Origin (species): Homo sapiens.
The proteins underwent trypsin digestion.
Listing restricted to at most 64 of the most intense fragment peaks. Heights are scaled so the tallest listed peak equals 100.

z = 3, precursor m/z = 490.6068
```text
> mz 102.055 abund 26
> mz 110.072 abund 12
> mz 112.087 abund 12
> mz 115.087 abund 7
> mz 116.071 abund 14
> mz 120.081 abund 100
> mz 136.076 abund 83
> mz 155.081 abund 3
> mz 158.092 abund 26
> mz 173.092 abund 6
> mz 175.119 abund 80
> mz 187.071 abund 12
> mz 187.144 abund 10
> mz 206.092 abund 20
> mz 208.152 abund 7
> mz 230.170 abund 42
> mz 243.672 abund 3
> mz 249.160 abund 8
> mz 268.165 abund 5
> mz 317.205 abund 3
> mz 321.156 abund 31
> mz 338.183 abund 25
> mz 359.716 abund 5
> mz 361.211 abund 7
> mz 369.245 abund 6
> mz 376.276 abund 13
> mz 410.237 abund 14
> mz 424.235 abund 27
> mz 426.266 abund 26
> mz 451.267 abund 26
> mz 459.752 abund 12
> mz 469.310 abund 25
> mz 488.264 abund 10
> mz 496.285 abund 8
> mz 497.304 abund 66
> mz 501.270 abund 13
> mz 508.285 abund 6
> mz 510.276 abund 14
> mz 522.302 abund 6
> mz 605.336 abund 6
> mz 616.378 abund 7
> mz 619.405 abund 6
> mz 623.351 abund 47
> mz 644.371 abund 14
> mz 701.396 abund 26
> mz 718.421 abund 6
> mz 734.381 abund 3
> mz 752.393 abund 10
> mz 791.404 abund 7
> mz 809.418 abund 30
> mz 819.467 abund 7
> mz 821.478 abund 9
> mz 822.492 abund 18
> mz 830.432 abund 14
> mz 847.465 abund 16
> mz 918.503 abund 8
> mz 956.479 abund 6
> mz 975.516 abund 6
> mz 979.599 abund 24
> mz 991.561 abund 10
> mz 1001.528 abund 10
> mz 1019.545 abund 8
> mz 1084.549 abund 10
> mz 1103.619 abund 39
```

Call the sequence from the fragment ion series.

The precursor appears at m/z 490.6068 with charge 3+; its neutral mass is 1468.799 Da.

Beginning at water plus a proton (19.018), read the y ions from the C-terminus:
y1 175.119: +156.101 = R
y2 338.183: +163.064 = Y
y3 451.267: +113.084 = L/I
y5 623.351: +172.084 = possibly A + T (order not shown)
y6 752.393: +129.042 = E
y7 809.418: +57.025 = G
y8 956.479: +147.061 = F
y? 1084.549: +128.070 = possibly Q, or A + G (order not shown)
The last y ion falls 385.26 short of MH+, which corresponds to R with the terminal +229.16

The b series goes from the N-terminus, and its starting value is a proton (1.007):
b? 718.421: +717.414 = a gap, not read here
b? 847.465: +129.044 = E
b? 918.503: +71.038 = A
b? 1019.545: +101.042 = T
Remainder from the last b ion to MH+ minus water: 432.25 = a gap, not read here

That gives (tmt)-R{128.070}FGEATLYR; these steps do not settle the rest. Leu and Ile weigh the same, so both are written L.

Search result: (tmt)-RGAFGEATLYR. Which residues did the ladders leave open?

128.070 Da is GA, whose residues add up to 128.059.
Calculated mass 1468.799 Da; observed 1468.799 Da.

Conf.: 99%
Annotated peaks: imm E at 102.055, imm R-NH3 at 112.087, imm F at 120.081, imm Y at 136.076, int. AT-H2O at 155.081, y(1)-NH3 at 158.092, int. AT at 173.092, y(1) at 175.119, int. GE at 187.071, cleaved tag at 230.170, b(3)-NH3²⁺ at 249.160, y(2)-NH3 at 321.156, y(2) at 338.183, b(5)²⁺ at 359.716, b(6)²⁺ at 424.235, b(2)-NH3 at 426.266, y(3) at 451.267, b(7)²⁺ at 459.752, b(3)-NH3 at 497.304, b(8)-H2O²⁺ at 501.270, b(8)²⁺ at 510.276, y(5)-H2O at 605.336, y(5) at 623.351, b(4)-NH3 at 644.371, b(5)-NH3 at 701.396, b(5) at 718.421, y(6)-H2O at 734.381, y(6) at 752.393, y(7)-H2O at 791.404, y(7) at 809.418, a(6) at 819.467, b(6)-NH3 at 830.432, b(6) at 847.465, b(7) at 918.503, y(8) at 956.479, b(8)-H2O at 1001.528, b(8) at 1019.545, y(10) at 1084.549